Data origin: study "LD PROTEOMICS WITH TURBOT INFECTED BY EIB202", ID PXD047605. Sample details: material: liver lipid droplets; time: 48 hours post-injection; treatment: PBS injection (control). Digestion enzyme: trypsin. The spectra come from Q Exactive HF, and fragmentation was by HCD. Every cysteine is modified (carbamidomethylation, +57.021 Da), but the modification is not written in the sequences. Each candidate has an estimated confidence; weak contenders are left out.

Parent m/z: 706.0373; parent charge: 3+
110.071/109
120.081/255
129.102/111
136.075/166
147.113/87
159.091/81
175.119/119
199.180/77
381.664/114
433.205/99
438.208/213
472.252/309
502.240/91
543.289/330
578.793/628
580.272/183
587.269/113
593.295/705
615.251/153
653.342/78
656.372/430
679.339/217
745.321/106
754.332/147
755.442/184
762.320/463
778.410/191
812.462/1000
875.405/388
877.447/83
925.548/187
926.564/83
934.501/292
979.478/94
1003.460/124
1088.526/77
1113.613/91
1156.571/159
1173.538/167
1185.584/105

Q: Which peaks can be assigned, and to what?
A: y1 at 175.119, y4 at 472.252, y5 at 543.289, y6 at 656.372, y7 at 755.442, y8 at 812.462, y9 at 925.548, b5 at 615.251, b6 at 762.320, b6(2+) at 381.664, b7 at 875.405, b7(2+) at 438.208, b8 at 1003.460, b8(2+) at 502.240, b10-H2O at 1173.538, b10-H2O(2+) at 587.269, immonium H at 110.071, immonium F at 120.081, immonium Y at 136.075

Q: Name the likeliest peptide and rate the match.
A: {"HYAENFIQSTIGVIAPAER": "good"}

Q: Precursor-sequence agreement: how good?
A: theoretical_mz=706.0322; error=+7.2 ppm.

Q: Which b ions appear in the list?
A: b5, b6, b7 and b8.